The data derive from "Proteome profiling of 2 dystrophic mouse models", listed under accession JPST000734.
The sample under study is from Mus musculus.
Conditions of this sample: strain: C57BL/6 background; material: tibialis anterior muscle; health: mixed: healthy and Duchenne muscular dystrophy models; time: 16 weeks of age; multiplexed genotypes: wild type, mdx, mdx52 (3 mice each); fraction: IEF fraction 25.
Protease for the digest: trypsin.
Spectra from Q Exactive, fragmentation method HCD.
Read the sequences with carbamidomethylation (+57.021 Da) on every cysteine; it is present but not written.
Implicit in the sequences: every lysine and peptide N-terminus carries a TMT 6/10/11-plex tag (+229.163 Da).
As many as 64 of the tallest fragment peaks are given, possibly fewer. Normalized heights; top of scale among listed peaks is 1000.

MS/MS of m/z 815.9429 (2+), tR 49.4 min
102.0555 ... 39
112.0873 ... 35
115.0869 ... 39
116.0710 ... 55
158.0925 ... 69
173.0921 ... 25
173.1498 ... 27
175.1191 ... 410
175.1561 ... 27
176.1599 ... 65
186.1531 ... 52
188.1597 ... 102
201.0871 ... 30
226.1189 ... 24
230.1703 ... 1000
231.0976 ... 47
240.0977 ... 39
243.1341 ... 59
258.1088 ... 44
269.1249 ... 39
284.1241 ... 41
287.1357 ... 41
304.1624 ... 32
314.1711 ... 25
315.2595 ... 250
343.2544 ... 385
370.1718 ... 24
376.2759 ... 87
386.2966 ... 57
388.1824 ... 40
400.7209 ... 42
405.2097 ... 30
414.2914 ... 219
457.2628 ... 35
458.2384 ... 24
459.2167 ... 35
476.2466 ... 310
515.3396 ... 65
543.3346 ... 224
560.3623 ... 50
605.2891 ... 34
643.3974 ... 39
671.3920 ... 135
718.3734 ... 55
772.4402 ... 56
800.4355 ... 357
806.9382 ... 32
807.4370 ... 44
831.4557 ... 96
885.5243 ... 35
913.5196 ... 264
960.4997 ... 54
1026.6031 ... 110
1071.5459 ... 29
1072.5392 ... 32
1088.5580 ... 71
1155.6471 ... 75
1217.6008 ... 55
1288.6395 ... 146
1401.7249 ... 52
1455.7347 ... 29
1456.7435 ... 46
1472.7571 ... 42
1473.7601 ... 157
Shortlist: {"LAEQELLEATER": "strong, 90%"}
Modified residues: only the fixed ones; Elemental formula: C67[13C]4H120N17[15N]O25; Theoretical neutral mass: 1629.8777 Da; Bond coverage: 11 of 11; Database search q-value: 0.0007; Protein: Myosin-7B (Myh7b, A2AQP0); Residues: 1708-1719; Order not fixed by the main ion series: none
Ion assignments: Imm-E = 102.0555; Imm-R-NH3 = 112.0873; y1-NH3 = 158.0925; AT internal = 173.0921; y1 = 175.1191; AE internal = 201.0871; whole tag = 230.1703; TE internal = 231.0976; EQ-H2O internal = 240.0977; EL internal = 243.1341; EQ internal = 258.1088; y2-NH3 = 287.1357; y2 = 304.1624; LEA internal = 314.1711; a1 = 315.2595; b1 = 343.2544; a2 = 386.2966; y3-NH3 = 388.1824; y3 = 405.2097; b2 = 414.2914; y4-H2O = 458.2384; y4-NH3 = 459.2167; y4 = 476.2466; a3 = 515.3396; b3 = 543.3346; y5 = 605.2891; a4 = 643.3974; b4 = 671.3920; y6 = 718.3734; a5 = 772.4402; b5 = 800.4355; parent-H2O++ = 806.9382; parent-NH3++ = 807.4370; y7 = 831.4557; a6 = 885.5243; b6 = 913.5196; y8 = 960.4997; b7 = 1026.6031; y9 = 1088.5580; b8 = 1155.6471; y10 = 1217.6008; y11 = 1288.6395